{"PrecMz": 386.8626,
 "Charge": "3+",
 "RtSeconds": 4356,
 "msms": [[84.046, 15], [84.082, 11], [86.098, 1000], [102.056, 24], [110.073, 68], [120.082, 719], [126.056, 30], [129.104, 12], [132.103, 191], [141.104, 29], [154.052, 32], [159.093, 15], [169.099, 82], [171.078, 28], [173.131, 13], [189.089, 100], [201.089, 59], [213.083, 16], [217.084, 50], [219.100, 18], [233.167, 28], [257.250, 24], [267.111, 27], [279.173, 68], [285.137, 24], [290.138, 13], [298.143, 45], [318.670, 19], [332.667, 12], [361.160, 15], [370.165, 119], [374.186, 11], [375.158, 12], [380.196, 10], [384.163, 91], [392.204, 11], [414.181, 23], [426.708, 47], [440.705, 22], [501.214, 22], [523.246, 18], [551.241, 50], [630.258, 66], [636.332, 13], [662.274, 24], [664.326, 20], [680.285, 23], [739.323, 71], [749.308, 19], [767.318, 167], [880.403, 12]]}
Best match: SEFHEHIFL
Conf.: very strong
Modifications: none; Molecular formula: C55H75N13O15; Precursor error: +13.3 ppm; Cleavages seen: 6 of 8; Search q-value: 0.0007; Neutral mass: 1157.566 Da
Identified fragments:
84.046,immonium E-H2O
86.098,immonium L/I
102.056,immonium E
110.073,immonium H
120.082,immonium F
132.103,y_1
189.089,a_2
217.084,b_2
267.111,int(HE)
279.173,y_2
285.137,int(FH)
375.158,b_6-H2O²⁺
380.196,int(EHI)
384.163,b_6²⁺
414.181,int(EFH)
440.705,b_7²⁺
501.214,b_4
551.241,int(FHEH)
630.258,b_5
739.323,a_6
749.308,b_6-H2O
767.318,b_6
880.403,b_7

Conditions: The sample was sourced from Homo sapiens. Sample conditions: strain: HAP1; material: cultured cells; extract: HLA class I immunopeptides (W6/32 immunoprecipitation). The spectra come from peptides that were not subjected to protease digestion. Fragmentation was carried out by HCD, with Q Exactive HF as the instrument.